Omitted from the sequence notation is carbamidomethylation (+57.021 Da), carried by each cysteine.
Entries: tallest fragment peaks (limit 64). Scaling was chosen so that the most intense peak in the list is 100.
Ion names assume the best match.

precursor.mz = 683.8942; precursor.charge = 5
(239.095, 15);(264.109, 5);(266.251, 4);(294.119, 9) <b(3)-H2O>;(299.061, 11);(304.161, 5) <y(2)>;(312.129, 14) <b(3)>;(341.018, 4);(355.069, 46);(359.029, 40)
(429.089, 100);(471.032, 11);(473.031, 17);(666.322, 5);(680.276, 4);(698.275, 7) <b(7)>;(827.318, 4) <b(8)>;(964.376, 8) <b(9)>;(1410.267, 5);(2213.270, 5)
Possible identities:
  SHSAAEDEHHSDSASSASQEERDAASFREER [0.60]
  another sequence or form [0.40]
Precursor neutral mass: 3414.435 Da

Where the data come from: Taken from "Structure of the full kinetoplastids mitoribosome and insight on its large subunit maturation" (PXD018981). Organisms in this study: Leishmania tarentolae and Trypanosoma cruzi cruzi. Cleaved with trypsin. Instrument: Q Exactive (fragmentation by HCD).